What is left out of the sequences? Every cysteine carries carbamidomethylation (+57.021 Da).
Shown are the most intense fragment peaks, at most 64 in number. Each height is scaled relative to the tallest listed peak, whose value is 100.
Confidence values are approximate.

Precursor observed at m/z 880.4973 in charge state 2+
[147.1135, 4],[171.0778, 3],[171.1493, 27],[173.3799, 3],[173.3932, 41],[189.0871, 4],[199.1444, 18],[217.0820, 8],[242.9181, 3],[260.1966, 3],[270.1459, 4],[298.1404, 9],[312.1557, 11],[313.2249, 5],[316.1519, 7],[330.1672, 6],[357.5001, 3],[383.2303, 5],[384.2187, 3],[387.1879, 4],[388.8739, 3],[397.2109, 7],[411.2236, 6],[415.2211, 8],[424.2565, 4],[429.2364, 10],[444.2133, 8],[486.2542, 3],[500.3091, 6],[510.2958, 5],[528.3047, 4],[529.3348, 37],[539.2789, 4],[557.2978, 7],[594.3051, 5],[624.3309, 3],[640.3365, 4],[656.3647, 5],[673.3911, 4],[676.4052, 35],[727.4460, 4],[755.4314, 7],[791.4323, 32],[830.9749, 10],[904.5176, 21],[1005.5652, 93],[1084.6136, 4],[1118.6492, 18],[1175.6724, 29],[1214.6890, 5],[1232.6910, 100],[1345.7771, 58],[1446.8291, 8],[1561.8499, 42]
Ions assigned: 147.1135 = y1; 171.1493 = a2; 189.0871 = int(N[+0.9840]T-CO); 199.1444 = b2; 217.0820 = int(N[+0.9840]T); 260.1966 = y2; 270.1459 = int(PTA); 298.1404 = int(VN[+0.9840]T-H2O); 312.1557 = int(N[+0.9840]TL-H2O); 313.2249 = y3-H2O; 316.1519 = int(VN[+0.9840]T); 330.1672 = int(N[+0.9840]TL); 383.2303 = int(PTAL); 387.1879 = int(N[+0.9840]TLG); 397.2109 = b4-H2O; 415.2211 = b4; 429.2364 = int(VN[+0.9840]TL); 500.3091 = a5; 510.2958 = b5-H2O; 528.3047 = b5; 529.3348 = y5; 624.3309 = b7-H2O; 673.3911 = y13++; 676.4052 = y6; 755.4314 = b8; 791.4323 = y7; 904.5176 = y8; 1005.5652 = y9; 1118.6492 = y10; 1175.6724 = y11; 1214.6890 = y12-H2O; 1232.6910 = y12; 1345.7771 = y13; 1446.8291 = y14; 1561.8499 = y15
Sequence: VVN[+0.9840]TLGGITIDFPTALK [0.99]
Modified residues: deamidation on N3 | Theoretical neutral mass: 1758.9768 Da | Share of listed intensity explained: 84% | Cleavages seen: 13 of 16 | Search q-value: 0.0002 | Protein: Putative transcriptional regulator YvhJ (yvhJ, A0A0D8FXJ1) | Species: Ferrimicrobium acidiphilum | Measured neutral mass: 1758.980 Da

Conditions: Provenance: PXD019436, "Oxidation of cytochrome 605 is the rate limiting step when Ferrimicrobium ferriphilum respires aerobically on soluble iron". The sample under study is from Ferrimicrobium acidiphilum DSM 19497. The sample: run type: fraction series; strain: DSM 19497; material: cells; fraction: basic reverse phase fraction 02. Digested with trypsin. Acquisition: HCD on Orbitrap Fusion.